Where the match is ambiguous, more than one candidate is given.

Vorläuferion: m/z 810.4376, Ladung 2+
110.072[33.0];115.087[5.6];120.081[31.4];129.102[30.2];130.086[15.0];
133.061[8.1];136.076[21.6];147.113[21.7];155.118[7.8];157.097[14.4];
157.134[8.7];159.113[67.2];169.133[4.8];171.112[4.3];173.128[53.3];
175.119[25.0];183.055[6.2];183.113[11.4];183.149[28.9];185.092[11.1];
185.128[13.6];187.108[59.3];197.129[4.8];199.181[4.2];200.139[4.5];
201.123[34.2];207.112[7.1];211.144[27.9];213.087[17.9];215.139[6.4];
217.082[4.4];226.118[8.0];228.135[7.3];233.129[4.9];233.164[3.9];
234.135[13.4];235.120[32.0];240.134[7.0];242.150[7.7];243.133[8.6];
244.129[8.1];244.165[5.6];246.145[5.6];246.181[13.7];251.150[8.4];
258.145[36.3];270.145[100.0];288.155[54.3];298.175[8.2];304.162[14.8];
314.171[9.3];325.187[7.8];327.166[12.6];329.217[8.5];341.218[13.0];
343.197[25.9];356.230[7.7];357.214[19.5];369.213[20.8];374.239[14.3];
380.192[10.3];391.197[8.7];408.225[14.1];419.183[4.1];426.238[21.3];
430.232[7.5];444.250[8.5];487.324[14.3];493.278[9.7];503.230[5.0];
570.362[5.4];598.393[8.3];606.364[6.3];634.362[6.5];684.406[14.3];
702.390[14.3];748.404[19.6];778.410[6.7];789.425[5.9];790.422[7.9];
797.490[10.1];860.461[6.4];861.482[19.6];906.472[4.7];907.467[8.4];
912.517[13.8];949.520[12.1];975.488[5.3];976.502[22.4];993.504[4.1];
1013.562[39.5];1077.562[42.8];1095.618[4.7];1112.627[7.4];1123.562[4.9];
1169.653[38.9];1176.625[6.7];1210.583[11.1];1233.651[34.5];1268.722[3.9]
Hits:
1. SVTVGVTDINM(+15.99)LQVK (0.99)
Modified residues: oxidation on M11; Elemental formula: C69H122N18O24S; Theoretical neutral mass: 1618.8600 Da; Backbone bonds with an ion: 12 of 14; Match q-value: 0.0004; Neutral mass: 1618.861 Da; Order not shown by the fragments: S1-V2, T7-D8
Fragment ions: 129.102 y1-H2O, 130.086 y1-NH3, 147.113 y1, 159.113 a2, 187.108 b2, 240.134 TVG-H2O internal, 246.181 y2, 258.145 TVG internal, 270.145 b3-H2O, 288.155 b3, 341.218 LQV internal, 356.230 y3-H2O, 357.214 y3-NH3, 369.213 b4-H2O, 374.239 y3, 426.238 b5-H2O, 487.324 y4, 503.230 NM(+15.99)LQ internal, 570.362 y5-CH4SO, 634.362 y5, 684.406 y6-CH4SO, 748.404 y6, 797.490 y7-CH4SO, 861.482 y7, 912.517 y8-CH4SO, 1013.562 y9-CH4SO, 1077.562 y9, 1112.627 y10-CH4SO, 1169.653 y11-CH4SO, 1176.625 y10, 1233.651 y11, 1268.722 y12-CH4SO

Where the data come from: Species listed for the study: Spodoptera frugiperda and Trichoplusia ni. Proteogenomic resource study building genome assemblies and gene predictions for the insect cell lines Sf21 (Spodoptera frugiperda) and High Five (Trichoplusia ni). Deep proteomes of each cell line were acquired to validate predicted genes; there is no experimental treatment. Conditions of this sample: strain: Sf21; material: cells; extract: tryptic peptides, high pH reversed-phase prefractionated; method: MaxQuant Andromeda peak list, HCD FTMS. Protein digestion was performed with trypsin. Processing: isotope clusters collapsed and converted to charge 1; other peaks left as measured.